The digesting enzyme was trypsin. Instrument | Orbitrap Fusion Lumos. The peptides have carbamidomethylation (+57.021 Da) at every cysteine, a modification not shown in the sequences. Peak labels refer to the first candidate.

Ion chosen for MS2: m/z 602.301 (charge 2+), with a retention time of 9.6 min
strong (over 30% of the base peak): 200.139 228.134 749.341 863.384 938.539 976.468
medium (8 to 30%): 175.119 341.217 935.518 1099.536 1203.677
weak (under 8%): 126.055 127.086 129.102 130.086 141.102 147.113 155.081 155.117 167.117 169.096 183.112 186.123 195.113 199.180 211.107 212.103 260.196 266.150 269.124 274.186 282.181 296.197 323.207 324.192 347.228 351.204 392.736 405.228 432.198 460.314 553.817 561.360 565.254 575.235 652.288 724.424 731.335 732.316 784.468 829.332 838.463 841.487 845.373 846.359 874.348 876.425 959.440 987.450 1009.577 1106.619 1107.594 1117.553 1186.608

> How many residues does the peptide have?
Residue count: 10.

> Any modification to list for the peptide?
No, none.

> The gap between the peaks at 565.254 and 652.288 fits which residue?
The distance between the peaks is 87.034, which fits the residue mass of serine (S), 87.032.

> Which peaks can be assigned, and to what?
y1 +R at 175.119; y2 +V at 274.186; y3 +M at 405.228; y4 +C at 565.254; y5 +S at 652.288; y6 +P at 749.341; y7 +N at 863.384; y7 2+ at 432.198; y8 +I at 976.468; b2 +NL at 228.134; b3 +I at 341.217; y6-H2O at 731.335; y6-NH3 at 732.316; y7-H2O at 845.373; y7-NH3 at 846.359; y8-NH3 at 959.440; b2-NH3 at 211.107; b3-H2O at 323.207; b3-NH3 at 324.192; a2 at 200.139; internal NP at 212.103

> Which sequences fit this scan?
- NLINPSCMVR [99%]

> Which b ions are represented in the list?
b2 and b3.